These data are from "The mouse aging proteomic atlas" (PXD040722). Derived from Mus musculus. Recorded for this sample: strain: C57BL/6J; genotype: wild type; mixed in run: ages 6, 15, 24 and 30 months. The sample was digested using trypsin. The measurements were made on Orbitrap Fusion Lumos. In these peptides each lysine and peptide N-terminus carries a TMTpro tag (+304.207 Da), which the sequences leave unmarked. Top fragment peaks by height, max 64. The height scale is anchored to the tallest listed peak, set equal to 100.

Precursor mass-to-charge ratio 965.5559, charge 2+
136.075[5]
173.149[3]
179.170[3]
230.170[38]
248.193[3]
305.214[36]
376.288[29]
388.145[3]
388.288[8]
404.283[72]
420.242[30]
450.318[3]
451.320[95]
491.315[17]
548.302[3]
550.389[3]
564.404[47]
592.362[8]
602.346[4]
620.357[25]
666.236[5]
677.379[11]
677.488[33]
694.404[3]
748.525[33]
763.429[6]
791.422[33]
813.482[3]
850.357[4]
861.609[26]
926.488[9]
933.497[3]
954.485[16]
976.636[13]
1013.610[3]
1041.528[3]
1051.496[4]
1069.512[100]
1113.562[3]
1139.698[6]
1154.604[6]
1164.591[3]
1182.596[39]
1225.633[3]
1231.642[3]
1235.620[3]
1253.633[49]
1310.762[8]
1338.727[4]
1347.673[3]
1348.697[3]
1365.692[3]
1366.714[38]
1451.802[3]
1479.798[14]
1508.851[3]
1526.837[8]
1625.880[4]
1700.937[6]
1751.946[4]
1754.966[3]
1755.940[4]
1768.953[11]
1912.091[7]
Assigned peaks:
y1	451.320
y2	564.404
y3	677.488
y4	748.525
y5	861.609
y6	976.636
y7	1139.698
y9	1310.762
y11	1526.837
b1	404.283
b2	491.315
b3	620.357
b4	677.379
b5	791.422
b6	954.485
b7	1069.512
b8	1182.596
b9	1253.633
b10	1366.714
b11	1479.798
b3-H2O	602.346
b7-H2O	1051.496
b8-H2O	1164.591
b9-H2O	1235.620
b10-H2O	1348.697
a1	376.288
a3	592.362
a5	763.429
a6	926.488
a8	1154.604
a9	1225.633
a10	1338.727
a11	1451.802
SEGN internal	388.145
Imm-Y	136.075
whole tag	305.214
Leading candidate: VSEGNYDIALIK
ID confidence: 90%
Competing matches: none close
Elemental formula: C75[13C]14H146N16[15N]4O26
Matched intensity: 82%
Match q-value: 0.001
Neutral mass: 1929.097 Da